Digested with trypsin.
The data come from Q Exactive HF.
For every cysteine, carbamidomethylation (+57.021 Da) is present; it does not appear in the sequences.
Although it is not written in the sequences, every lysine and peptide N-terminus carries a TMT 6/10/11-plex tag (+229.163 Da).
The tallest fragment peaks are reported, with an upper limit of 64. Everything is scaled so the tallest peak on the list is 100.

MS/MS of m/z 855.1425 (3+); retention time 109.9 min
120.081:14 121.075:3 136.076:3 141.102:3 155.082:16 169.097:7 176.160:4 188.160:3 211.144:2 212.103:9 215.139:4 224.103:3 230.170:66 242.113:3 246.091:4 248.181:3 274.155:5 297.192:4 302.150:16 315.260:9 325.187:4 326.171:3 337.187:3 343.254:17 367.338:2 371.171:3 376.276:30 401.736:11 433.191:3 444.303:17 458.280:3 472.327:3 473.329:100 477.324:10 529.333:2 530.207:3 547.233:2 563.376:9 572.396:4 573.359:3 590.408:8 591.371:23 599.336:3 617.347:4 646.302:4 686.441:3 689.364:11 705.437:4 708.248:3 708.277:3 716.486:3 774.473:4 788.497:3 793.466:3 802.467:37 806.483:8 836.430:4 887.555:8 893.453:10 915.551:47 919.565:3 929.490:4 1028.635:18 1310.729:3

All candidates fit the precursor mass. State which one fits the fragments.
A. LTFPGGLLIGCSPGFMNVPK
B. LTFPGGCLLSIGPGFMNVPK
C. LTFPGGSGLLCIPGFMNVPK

A, that is, LTFPGGLLIGCSPGFMNVPK. The matched b and y ions number 10 for A, 8 for B and 8 for C.

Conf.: 99%
Explained peaks:
120.081,immonium F
155.082,int PG
212.103,int PGG
224.103,int SPG-H2O
230.170,whole tag
242.113,int SPG
246.091,int MN
302.150,int FPG
315.260,a(1)
325.187,int PGGL
343.254,b(1)
376.276,y(1)
433.191,int PGFM
444.303,b(2)
473.329,y(2)
547.233,int PGFMN
563.376,a(3)
572.396,y(3)
573.359,b(3)-H2O
591.371,b(3)
646.302,int PGFMNV
686.441,y(4)
774.473,a(6)
802.467,b(6)
887.555,a(7)
915.551,b(7)
1028.635,b(8)